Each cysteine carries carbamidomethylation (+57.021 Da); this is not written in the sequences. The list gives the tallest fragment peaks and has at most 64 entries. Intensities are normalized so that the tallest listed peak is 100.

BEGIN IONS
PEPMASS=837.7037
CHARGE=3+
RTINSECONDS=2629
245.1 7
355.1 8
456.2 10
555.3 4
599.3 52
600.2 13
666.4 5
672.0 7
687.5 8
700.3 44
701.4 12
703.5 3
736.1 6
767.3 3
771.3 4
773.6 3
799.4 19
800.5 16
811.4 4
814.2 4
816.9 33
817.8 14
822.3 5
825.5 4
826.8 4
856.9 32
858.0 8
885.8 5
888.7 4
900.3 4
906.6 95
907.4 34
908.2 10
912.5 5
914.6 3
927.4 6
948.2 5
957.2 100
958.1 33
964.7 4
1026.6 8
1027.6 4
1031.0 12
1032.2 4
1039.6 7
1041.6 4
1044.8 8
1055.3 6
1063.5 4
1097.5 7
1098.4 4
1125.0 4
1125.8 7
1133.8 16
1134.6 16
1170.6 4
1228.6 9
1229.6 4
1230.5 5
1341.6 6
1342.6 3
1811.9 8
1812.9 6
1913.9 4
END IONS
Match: IMDYDECVAMLEELVTPEQPE
Assignment confidence: confident, 99%
Mods: only the fixed ones | Chemical formula: C107H167N23O40S3 | Bond coverage: 12 of 20 | Stretches of unproven order: I1-E6, P17-Q19, P20-E21
Explained peaks: 355.1 y3-H2O | 599.3 y5 | 600.2 y5 13C | 700.3 y6 | 701.4 y6 13C | 736.1 b12++ | 767.3 b6 | 799.4 y7 | 856.9 b14++ | 906.6 b15++ | 912.5 y8 | 927.4 b7 | 948.2 b16-H2O++ | 957.2 b16++ | 1026.6 b8 | 1027.6 b8 13C | 1041.6 y9 | 1097.5 b9 | 1098.4 b9 13C | 1133.8 b19++ | 1170.6 y10 | 1228.6 b10 | 1229.6 b10 13C | 1341.6 b11 | 1342.6 b11 13C | 1811.9 b15 | 1812.9 b15 13C

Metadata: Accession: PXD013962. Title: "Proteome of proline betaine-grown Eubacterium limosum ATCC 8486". organism=Eubacterium limosum. Sample conditions: strain: ATCC 8486; material: cells; medium: defined medium with 50 mM proline betaine; treatment: growth substrate proline betaine. The peptides come from proteins digested with trypsin. Instrument | Orbitrap Fusion. Fragments were measured at unit resolution, so match them within 0.5 m/z.